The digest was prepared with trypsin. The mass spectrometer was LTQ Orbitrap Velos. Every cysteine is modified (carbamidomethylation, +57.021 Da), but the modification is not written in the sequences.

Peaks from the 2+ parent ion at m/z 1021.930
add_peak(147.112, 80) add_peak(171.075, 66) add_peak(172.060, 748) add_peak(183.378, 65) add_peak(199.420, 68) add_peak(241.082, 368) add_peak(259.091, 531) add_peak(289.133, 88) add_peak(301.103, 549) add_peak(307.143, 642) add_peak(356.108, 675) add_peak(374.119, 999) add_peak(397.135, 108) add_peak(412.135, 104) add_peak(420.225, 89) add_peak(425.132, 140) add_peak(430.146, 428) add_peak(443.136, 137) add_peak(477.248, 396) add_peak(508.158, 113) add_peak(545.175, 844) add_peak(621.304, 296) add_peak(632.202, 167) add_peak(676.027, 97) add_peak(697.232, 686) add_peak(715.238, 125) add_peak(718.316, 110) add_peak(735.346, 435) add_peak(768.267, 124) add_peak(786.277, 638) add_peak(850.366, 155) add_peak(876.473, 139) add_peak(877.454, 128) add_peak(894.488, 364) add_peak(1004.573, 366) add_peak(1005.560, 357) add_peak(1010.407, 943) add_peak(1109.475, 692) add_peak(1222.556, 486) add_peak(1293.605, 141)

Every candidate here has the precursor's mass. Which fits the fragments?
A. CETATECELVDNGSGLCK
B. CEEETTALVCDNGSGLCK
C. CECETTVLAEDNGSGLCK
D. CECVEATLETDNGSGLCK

B fits best. b and y ions matched in the spectrum: 7 for A, 11 for B, 7 for C and 7 for D.

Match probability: 99%
Fragment assignments: 147.112 -> y1, 289.133 -> y2-H2O, 307.143 -> y2, 420.225 -> y3, 477.248 -> y4, 621.304 -> y6, 718.316 -> y7-NH3, 735.346 -> y7, 850.366 -> y8, 1010.407 -> y9, 1109.475 -> y10, 1222.556 -> y11, 1293.605 -> y12